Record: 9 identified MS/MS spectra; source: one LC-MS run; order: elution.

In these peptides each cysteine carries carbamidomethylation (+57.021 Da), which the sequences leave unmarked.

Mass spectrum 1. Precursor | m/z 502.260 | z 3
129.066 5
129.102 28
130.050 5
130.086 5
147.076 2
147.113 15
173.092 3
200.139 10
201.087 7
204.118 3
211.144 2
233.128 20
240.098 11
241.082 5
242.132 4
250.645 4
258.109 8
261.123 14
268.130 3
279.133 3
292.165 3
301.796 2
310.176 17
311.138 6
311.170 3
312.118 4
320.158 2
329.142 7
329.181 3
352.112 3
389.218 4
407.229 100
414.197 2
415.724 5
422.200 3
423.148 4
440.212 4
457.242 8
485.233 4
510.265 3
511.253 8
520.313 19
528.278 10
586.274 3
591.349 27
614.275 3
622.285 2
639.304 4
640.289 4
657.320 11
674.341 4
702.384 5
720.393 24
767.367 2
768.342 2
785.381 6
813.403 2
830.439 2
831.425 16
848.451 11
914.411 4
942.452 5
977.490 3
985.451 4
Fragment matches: 129.102: y1-H2O; 130.086: y1-NH3; 147.076: y2-NH3^2; 147.113: y1; 173.092: int(AE-CO); 200.139: b2; 201.087: int(AE); 204.118: y3^2; 211.144: int(LP); 233.128: int(PY-CO); 240.098: int(EQ-H2O); 258.109: int(EQ); 261.123: int(PY); 292.165: y2-H2O; 310.176: y2; 311.170: b3-H2O; 320.158: b6-H2O^2; 329.181: b3; 389.218: y3-H2O; 407.229: y3; 415.724: y7-H2O^2; 440.212: b4-NH3; 457.242: b4; 510.265: b5-H2O; 511.253: b5-NH3; 520.313: y4; 528.278: b5; 591.349: y5; 639.304: b6-H2O; 640.289: b6-NH3; 657.320: b6; 702.384: y6-H2O; 720.393: y6; 767.367: b7-H2O; 785.381: b7; 830.439: y7-H2O; 831.425: y7-NH3; 848.451: y7; 977.490: y8; 985.451: b9
Suggested sequence: AKEQAEQEALPYK, very strong, 99%
Theoretical neutral mass: 1503.7569 Da; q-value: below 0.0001

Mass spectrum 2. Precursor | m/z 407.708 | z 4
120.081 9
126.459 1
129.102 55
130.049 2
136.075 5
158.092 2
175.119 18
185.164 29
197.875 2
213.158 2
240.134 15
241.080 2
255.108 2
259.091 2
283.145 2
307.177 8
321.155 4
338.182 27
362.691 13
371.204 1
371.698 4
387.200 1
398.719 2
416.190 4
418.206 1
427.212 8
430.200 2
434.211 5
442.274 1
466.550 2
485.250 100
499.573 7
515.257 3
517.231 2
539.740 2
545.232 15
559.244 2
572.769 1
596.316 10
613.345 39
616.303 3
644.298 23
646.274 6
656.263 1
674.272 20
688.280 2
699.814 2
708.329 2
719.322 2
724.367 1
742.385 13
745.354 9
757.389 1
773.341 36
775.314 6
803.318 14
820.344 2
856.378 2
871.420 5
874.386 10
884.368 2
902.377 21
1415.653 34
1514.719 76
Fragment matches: 120.081: Imm-F; 136.075: Imm-Y; 158.092: y1-NH3; 175.119: y1; 185.164: a2; 213.158: b2; 241.080: int(EE-H2O); 259.091: int(EE); 307.177: y4^2; 321.155: y2-NH3; 338.182: y2; 362.691: y5-H2O^2; 371.204: int(VDR); 371.698: y5^2; 416.190: int(DRGS); 427.212: y6-H2O^2; 434.211: y10^3; 485.250: y3; 572.769: y9^2; 596.316: y4-NH3; 613.345: y4; 699.814: y11-NH3^2; 708.329: y11^2; 742.385: y5; 757.389: b7; 871.420: y6; 1415.653: y11; 1514.719: y12
Suggested sequence: LVDRGSEEEKFYR, very strong, 99%
Theoretical neutral mass: 1626.8002 Da; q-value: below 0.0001

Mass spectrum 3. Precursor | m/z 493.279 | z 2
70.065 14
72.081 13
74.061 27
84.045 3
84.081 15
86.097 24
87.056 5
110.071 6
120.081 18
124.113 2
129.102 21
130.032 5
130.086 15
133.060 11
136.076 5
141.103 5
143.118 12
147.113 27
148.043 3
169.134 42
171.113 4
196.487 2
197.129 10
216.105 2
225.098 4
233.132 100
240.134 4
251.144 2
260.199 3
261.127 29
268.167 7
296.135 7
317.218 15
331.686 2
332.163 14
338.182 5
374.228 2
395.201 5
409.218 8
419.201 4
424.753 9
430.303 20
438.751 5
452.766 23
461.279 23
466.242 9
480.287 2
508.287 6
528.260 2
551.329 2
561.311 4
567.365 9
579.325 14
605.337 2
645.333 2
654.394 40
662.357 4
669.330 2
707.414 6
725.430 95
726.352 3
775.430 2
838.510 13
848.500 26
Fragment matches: 84.081: Imm-K-NH3; 86.097: Imm-L/I; 110.071: Imm-H; 129.102: y1-H2O; 130.086: y1-NH3; 143.118: int(LG-CO); 147.113: y1; 171.113: int(LG); 197.129: b2-CH4SO; 225.098: int(SH); 233.132: a2; 260.199: y2; 261.127: b2; 268.167: b3-CH4SO; 296.135: int(ASH); 317.218: y3; 332.163: b3; 338.182: int(SHL); 395.201: int(SHLG); 409.218: int(LASH); 419.201: b4; 430.303: y4; 461.279: p-CH4SO^2; 567.365: y5; 605.337: b6-CH4SO; 654.394: y6; 662.357: b7-CH4SO; 669.330: b6; 707.414: y7-H2O; 725.430: y7; 726.352: b7; 838.510: y8
Suggested sequence: M[Oxidation]LASHLGIK, very strong, 99%
Theoretical neutral mass: 984.5426 Da; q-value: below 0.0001

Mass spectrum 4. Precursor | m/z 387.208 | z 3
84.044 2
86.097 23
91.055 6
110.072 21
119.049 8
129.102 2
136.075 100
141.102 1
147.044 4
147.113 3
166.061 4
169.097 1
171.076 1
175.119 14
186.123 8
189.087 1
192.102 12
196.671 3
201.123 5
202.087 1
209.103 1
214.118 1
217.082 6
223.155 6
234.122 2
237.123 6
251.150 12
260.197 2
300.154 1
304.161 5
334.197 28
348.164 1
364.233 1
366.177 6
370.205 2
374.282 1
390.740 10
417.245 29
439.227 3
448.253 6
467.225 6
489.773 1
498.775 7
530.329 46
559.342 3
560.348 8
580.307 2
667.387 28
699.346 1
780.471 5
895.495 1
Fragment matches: 84.044: Imm-E-H2O; 86.097: Imm-L/I; 110.072: Imm-H; 136.075: Imm-Y; 175.119: y1; 189.087: int(TD-CO); 217.082: int(TD); 223.155: int(IH-CO); 237.123: a2; 251.150: int(IH); 304.161: y2; 334.197: y5^2; 364.233: int(IHI); 366.177: int(DIH); 390.740: y6^2; 417.245: y3; 448.253: y7^2; 467.225: int(TDIH); 489.773: y8-H2O^2; 498.775: y8^2; 530.329: y4; 580.307: p^2; 667.387: y5; 780.471: y6; 895.495: y7
Suggested sequence: YTDIHILER, very strong, 99%
Theoretical neutral mass: 1158.6033 Da; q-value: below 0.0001

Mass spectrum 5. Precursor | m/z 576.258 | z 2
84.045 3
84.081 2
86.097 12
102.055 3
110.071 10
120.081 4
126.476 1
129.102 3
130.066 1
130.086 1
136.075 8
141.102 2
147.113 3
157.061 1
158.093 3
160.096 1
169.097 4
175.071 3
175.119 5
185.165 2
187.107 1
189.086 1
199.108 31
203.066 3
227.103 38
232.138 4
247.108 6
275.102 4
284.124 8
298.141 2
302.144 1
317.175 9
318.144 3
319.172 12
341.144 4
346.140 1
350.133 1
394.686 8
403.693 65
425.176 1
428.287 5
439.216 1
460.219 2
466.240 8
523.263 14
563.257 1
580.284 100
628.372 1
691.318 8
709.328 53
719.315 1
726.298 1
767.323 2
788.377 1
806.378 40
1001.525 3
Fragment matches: 84.045: a1; 102.055: Imm-E; 120.081: Imm-F; 136.075: Imm-Y; 141.102: int(AP-CO); 158.093: y1-NH3; 169.097: int(AP); 175.119: y1; 199.108: int(PE-CO); 227.103: int(PE); 232.138: y2; 247.108: a2; 275.102: b2; 284.124: int(PEG); 298.141: int(APE); 302.144: y3-NH3; 318.144: a3; 319.172: y3; 341.144: int(PEGG); 346.140: b3; 394.686: y8-H2O^2; 403.693: y8^2; 439.216: y9^2; 466.240: y4; 523.263: y5; 563.257: y6-NH3; 580.284: y6; 691.318: y7-H2O; 709.328: y7; 806.378: y8
Suggested sequence: [Gln->pyro-Glu]-QYAPEGGFSGR, very strong, 99%
Theoretical neutral mass: 1150.5043 Da; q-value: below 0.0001

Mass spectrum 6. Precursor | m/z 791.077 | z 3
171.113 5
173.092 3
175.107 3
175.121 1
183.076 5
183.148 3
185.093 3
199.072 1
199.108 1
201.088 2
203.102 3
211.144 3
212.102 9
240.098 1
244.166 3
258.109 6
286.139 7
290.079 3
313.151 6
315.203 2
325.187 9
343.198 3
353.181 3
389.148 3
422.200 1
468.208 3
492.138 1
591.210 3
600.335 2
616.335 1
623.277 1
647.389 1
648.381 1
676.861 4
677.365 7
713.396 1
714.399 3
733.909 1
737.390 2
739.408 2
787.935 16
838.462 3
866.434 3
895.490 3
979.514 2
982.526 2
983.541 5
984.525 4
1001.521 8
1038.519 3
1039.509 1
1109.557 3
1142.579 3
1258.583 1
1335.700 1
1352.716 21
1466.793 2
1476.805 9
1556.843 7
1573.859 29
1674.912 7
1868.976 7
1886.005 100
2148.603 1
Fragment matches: 171.113: int(GL); 173.092: a2; 175.121: y1; 183.076: b2-H2O; 183.148: int(PL-CO); 199.108: int(TP); 201.088: b2; 211.144: int(PL); 212.102: int(PN); 240.098: b3-H2O; 258.109: b3; 286.139: int(GLD); 313.151: int(PNT); 353.181: b4-H2O; 468.208: b5-H2O; 647.389: y5; 1476.805: y12; 1556.843: y13-NH3; 1573.859: y13; 1674.912: y14; 1868.976: y16-NH3; 1886.005: y16
Suggested sequence: EAGLDPNTPPGLFQMRPLVYR, strong, 90%
Theoretical neutral mass: 2370.2154 Da; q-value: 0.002
Further peaks fit a co-eluting peptide: TTSDCEVIIPLYLEHGIDAPK, 3+, precursor 791.07. Ions: 203.102: b2; 244.166: y2; 315.203: y3; 600.335: y6; 737.390: y7; 866.434: y8; 979.514: y9; 1142.579: y10; 1352.716: y12

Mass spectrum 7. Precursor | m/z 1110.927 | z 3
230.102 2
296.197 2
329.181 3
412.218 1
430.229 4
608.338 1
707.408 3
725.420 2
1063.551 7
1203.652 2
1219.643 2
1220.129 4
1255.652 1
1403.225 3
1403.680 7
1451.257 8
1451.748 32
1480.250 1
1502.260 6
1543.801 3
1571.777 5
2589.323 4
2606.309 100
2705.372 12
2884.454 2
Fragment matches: 296.197: int(PVV); 329.181: b3; 412.218: b4-H2O; 430.229: b4; 608.338: b6-H2O; 707.408: b7-H2O; 725.420: b7; 1063.551: y9; 1219.643: y22^2; 1403.680: y12; 1451.257: y27^2; 1571.777: y14; 2589.323: y24-NH3; 2606.309: y24; 2705.372: y25; 2884.454: y27-NH3
Suggested sequence: SLQTPVVPAPGQRPIFAPAPQDYNIQLAGER, strong, 90%
Theoretical neutral mass: 3329.7521 Da; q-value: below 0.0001

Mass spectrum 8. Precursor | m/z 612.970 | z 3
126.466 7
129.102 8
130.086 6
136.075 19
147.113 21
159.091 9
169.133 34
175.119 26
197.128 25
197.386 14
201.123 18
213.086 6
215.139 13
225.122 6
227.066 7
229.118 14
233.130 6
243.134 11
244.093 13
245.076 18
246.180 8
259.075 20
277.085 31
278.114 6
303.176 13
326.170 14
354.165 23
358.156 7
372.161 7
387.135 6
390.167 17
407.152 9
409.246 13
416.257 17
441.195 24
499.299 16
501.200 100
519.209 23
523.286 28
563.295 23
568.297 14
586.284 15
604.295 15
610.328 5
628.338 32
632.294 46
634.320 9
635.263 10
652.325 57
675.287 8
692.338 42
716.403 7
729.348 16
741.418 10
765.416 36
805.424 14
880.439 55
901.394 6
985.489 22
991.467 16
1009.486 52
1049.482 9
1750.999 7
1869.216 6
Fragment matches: 129.102: y1-H2O; 130.086: y1-NH3; 136.075: Imm-Y; 147.113: y1; 169.133: int(PV-CO); 197.128: int(PV); 201.123: int(VE-CO); 215.139: a2; 225.122: b2-H2O; 227.066: int(ED-H2O); 229.118: int(VE); 243.134: b2; 244.093: int(EN); 245.076: int(ED); 246.180: y2; 259.075: int(EM[Oxidation]-H2O); 277.085: int(EM[Oxidation]); 278.114: int(NY); 326.170: int(PVE); 354.165: b3-H2O; 372.161: int(LEM[Oxidation]-H2O); 390.167: int(LEM[Oxidation]); 407.152: int(ENY); 409.246: y3; 441.195: int(PVED); 501.200: b4-H2O; 519.209: b4; 523.286: y4; 568.297: b5-CH4SO; 632.294: b5; 634.320: y5-H2O; 652.325: y5; 729.348: b6; 765.416: y6; 880.439: y7; 991.467: y8-H2O; 1009.486: y8
Suggested sequence: ELEM[Oxidation]LPVEDIENYVK, very strong, 99%
Theoretical neutral mass: 1835.8863 Da; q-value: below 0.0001

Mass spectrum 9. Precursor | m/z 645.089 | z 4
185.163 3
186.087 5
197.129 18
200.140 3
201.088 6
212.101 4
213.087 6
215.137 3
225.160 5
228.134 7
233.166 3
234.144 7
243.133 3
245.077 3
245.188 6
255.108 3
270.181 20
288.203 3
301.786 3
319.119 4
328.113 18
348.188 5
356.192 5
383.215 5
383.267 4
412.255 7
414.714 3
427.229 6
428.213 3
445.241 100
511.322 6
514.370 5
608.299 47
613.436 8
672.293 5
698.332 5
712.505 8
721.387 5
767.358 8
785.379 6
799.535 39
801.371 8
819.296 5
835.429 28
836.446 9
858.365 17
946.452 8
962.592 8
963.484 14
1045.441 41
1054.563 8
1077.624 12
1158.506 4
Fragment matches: 186.087: int(GQ); 200.140: int(VQ-CO); 201.088: int(AE); 212.101: int(PN); 215.137: int(EI-CO); 228.134: int(VQ); 234.144: y2; 243.133: int(EI); 270.181: b3; 348.188: y3; 356.192: int(QNL); 383.267: b4; 427.229: y4-H2O; 428.213: y4-NH3; 445.241: y4; 511.322: b6; 608.299: y5; 721.387: y6; 835.429: y7; 946.452: y8-NH3; 963.484: y8
Suggested sequence: VAVLGAGQSAAEIFSNVQNLYPNSK, strong, 90%
Theoretical neutral mass: 2576.3235 Da; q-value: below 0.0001

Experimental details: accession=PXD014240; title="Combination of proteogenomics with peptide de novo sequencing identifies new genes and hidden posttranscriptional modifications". The sample is from Sordaria macrospora. Sample details: strain: R19027 (wild type); genotype: wild type; genome: PRJNA391581; material: mycelium; time: 7 days; medium: BMM liquid medium; method: trypsin digestion, pH 8. The proteins underwent trypsin digestion.